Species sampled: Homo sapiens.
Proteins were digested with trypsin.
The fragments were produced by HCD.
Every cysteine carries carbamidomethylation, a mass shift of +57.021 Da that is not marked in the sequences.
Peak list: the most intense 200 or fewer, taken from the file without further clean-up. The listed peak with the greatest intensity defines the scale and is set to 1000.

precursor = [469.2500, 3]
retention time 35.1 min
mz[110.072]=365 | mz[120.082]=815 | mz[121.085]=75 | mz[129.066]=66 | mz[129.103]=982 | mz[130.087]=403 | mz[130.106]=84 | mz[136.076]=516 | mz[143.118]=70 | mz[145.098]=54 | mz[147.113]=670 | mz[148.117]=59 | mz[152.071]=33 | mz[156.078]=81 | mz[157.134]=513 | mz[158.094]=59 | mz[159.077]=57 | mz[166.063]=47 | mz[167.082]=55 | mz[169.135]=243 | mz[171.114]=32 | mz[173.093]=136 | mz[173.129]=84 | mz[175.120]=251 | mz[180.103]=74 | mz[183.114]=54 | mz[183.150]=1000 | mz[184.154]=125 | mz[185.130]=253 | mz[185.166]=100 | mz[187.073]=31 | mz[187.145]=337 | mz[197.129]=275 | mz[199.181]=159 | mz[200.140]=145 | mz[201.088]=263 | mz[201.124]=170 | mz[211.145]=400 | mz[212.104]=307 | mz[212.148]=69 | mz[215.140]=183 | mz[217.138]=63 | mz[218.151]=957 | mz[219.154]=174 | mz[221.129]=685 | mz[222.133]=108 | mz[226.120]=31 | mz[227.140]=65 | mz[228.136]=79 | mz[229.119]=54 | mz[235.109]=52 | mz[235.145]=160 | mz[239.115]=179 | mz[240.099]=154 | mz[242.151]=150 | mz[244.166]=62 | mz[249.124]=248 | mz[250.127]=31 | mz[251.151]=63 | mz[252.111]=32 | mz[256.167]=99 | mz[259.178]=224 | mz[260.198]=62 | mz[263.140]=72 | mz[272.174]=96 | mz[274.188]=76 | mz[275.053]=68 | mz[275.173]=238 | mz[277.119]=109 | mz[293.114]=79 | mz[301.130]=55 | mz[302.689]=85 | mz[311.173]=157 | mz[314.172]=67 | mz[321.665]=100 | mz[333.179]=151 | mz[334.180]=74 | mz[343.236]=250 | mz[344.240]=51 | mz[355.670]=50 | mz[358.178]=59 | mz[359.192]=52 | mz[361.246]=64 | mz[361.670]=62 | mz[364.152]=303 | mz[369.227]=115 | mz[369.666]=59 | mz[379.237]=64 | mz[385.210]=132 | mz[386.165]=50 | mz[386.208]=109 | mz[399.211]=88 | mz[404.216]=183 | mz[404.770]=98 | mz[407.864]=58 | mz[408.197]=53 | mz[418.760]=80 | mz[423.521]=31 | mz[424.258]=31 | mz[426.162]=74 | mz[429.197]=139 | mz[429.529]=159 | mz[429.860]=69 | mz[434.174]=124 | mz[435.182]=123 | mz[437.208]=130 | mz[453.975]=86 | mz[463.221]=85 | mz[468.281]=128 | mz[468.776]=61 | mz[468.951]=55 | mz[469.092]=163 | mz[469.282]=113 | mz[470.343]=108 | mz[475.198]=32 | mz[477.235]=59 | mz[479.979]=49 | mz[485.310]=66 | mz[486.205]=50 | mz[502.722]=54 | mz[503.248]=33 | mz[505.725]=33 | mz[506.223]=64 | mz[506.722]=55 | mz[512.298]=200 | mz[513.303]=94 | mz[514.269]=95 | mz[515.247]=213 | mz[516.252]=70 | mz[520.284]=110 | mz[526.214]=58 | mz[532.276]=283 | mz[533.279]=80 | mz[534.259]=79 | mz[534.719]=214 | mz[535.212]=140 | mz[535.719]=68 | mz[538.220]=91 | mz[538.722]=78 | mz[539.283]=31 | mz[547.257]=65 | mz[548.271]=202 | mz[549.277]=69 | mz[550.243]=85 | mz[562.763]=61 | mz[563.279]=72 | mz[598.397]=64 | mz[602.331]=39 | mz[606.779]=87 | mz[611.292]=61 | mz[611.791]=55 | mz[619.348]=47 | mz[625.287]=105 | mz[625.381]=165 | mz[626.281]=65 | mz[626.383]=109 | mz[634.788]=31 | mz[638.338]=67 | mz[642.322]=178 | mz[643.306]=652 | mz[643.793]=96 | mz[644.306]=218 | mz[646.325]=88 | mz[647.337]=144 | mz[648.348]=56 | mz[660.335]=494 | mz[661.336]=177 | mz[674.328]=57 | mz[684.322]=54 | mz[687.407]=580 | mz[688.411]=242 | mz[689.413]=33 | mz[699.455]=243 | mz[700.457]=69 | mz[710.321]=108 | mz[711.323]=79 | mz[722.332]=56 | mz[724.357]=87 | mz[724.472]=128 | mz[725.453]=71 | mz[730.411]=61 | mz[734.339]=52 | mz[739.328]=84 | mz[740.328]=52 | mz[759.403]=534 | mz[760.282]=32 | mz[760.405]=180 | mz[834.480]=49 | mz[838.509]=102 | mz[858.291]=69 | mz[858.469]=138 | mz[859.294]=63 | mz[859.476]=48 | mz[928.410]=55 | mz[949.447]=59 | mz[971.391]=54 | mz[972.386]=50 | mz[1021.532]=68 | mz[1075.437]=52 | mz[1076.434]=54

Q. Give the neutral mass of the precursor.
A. 1404.728 Da, calculated as (m/z − 1.00728) × 3.

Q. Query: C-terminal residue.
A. Lysine, K.

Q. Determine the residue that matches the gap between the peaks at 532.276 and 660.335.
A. Delta = 128.059; match: glutamine (Q) (residue mass 128.059).

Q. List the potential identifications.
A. ALAEYVVQQEGAK 99%

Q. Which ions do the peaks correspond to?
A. 129.103: y(1)-H2O; 130.087: y(1)-NH3; 130.106: y(1)-H2O isotope; 136.076: immonium Y; 147.113: y(1); 148.117: y(1) isotope; 157.134: a(2); 185.130: b(2); 200.140: y(2)-H2O; 201.124: y(2)-NH3; 218.151: y(2); 219.154: y(2) isotope; 256.167: b(3); 275.173: y(3); 314.172: internal-LAE; 321.665: y(6)-H2O 2+; 364.152: internal-AEY; 385.210: b(4); 386.165: internal-QQE; 386.208: y(4)-H2O; 404.216: y(4); 463.221: internal-AEYV; 477.235: internal-LAEY; 514.269: y(5)-H2O; 515.247: y(5)-NH3; 516.252: y(5)-NH3 isotope; 532.276: y(5); 533.279: y(5) isotope; 548.271: b(5); 549.277: b(5) isotope; 619.348: a(6); 642.322: y(6)-H2O; 643.306: y(6)-NH3; 644.306: y(6)-NH3 isotope; 647.337: b(6); 660.335: y(6); 661.336: y(6) isotope; 759.403: y(7); 760.405: y(7) isotope; 858.469: y(8); 859.476: y(8) isotope; 1021.532: y(9)

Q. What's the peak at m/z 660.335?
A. The peak at m/z 660.335 belongs to y(6), i.e. the last 6 residues (QQEGAK), charge 1+.

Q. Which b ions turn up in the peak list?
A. b2, b3, b4, b5 and b6.

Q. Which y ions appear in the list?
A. y1, y2, y3, y4, y5, y6, y7, y8 and y9.

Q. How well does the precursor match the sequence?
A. +2.3 ppm, based on a calculated m/z of 469.2489.